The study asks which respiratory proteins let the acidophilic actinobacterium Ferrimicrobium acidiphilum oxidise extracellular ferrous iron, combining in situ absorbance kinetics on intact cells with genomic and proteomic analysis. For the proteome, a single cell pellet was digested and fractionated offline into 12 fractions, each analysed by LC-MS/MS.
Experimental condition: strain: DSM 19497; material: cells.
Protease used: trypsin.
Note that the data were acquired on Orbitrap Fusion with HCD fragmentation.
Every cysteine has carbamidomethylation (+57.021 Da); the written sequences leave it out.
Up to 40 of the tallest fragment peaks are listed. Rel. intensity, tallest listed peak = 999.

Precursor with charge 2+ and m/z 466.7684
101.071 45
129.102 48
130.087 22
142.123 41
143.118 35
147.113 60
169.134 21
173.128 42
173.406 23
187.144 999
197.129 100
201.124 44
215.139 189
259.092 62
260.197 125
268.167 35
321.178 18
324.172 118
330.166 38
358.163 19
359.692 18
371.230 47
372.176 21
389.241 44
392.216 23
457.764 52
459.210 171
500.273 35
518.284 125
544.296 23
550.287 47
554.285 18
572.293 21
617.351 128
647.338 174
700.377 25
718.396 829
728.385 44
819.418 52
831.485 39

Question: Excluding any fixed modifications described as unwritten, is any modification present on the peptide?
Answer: None to report.

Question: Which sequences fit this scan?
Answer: TLTVEEIK
How sure: 0.99
Other contenders: nothing close

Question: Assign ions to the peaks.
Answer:
y1-H2O	129.102
y1-NH3	130.087
y1	147.113
int(TV-CO)	173.128
a2	187.144
b2-H2O	197.129
int(TV)	201.124
b2	215.139
int(EE)	259.092
y2	260.197
int(TVE)	330.166
int(VEE)	358.163
y3-H2O	371.230
int(EEI)	372.176
y3	389.241
precursor-H2O++	457.764
int(TVEE)	459.210
y4-H2O	500.273
y4	518.284
b5	544.296
y5	617.351
y6	718.396
y7	831.485